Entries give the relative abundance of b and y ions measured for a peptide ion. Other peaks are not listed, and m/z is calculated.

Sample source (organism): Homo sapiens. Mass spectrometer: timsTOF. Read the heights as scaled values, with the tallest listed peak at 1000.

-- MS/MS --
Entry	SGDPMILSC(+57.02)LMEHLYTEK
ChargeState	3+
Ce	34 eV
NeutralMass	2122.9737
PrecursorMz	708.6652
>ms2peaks
  377.203; 333 = y3
  488.181; 877 = b5
  540.266; 509 = y4
  601.265; 404 = b6
  705.823; 671 = y11++
  714.349; 228 = b7
  736.323; 162 = b13++
  762.365; 456 = y12++
  818.907; 658 = y13++
  884.428; 1000 = y14++
  919.452; 268 = y7
  932.954; 509 = y15++
  1050.492; 206 = y8
  1523.723; 193 = y12

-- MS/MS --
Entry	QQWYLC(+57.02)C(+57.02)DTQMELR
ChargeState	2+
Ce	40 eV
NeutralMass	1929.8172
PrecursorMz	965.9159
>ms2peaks
  417.246; 864 = y3
  443.204; 1000 = b3
  719.351; 464 = b5
  879.382; 336 = b6
  1052.450; 272 = y8
  1212.481; 368 = y9
  1325.565; 304 = y10
  1488.628; 232 = y11

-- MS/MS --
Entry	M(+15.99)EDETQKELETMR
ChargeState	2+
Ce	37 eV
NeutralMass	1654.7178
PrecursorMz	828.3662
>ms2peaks
  521.155; 388 = b4
  649.334; 351 = y5
  778.376; 657 = y6
  878.356; 373 = b7
  906.471; 1000 = y7
  1007.399; 313 = b8
  1034.530; 239 = y8
  1120.483; 492 = b9
  1264.620; 261 = y10

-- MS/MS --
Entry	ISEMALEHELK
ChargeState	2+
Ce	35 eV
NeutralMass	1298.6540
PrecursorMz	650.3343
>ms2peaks
  260.197; 700 = y2
  330.166; 958 = b3
  389.239; 542 = y3
  526.298; 733 = y4
  532.244; 575 = b5
  655.341; 942 = y5
  768.425; 1000 = y6
  774.370; 467 = b7
  839.462; 875 = y7
  911.429; 783 = b8
  970.503; 767 = y8
  1040.472; 517 = b9
  1099.545; 575 = y9
  1153.556; 492 = b10
  1186.577; 400 = y10

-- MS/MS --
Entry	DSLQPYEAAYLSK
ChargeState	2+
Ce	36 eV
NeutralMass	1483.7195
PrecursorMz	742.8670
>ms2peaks
  316.150; 661 = b3
  347.229; 256 = y3
  444.209; 340 = b4
  510.292; 409 = y4
  581.329; 661 = y5
  652.366; 312 = y6
  781.409; 377 = y7
  833.368; 219 = b7
  904.405; 195 = b8
  1041.525; 1000 = y9
  1138.505; 260 = b10
  1169.584; 191 = y10

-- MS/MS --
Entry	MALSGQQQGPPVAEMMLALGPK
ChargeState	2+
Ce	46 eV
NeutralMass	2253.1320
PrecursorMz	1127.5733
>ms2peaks
  301.187; 542 = y3
  316.169; 406 = b3
  414.271; 875 = y4
  460.222; 500 = b5
  485.308; 802 = y5
  588.281; 781 = b6
  716.340; 542 = b7
  729.433; 625 = y7
  844.398; 458 = b8
  901.420; 438 = b9
  989.516; 760 = y9
  1060.553; 1000 = y10
  1095.525; 969 = b11
  1256.674; 844 = y12
  1265.631; 677 = b13
  1353.727; 521 = y13
  1410.748; 469 = y14
  1538.807; 896 = y15

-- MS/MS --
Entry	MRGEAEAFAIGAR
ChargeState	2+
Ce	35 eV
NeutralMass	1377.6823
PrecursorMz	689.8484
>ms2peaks
  416.262; 313 = y4
  474.213; 1000 = b4
  487.299; 406 = y5
  545.250; 448 = b5
  634.367; 164 = y6
  674.293; 360 = b6
  705.404; 738 = y7
  745.330; 393 = b7
  834.447; 252 = y8
  892.398; 425 = b8
  905.484; 477 = y9
  963.435; 332 = b9
  1034.526; 252 = y10
  1076.519; 285 = b10
  1091.548; 346 = y11
  1133.541; 154 = b11
  1204.578; 164 = b12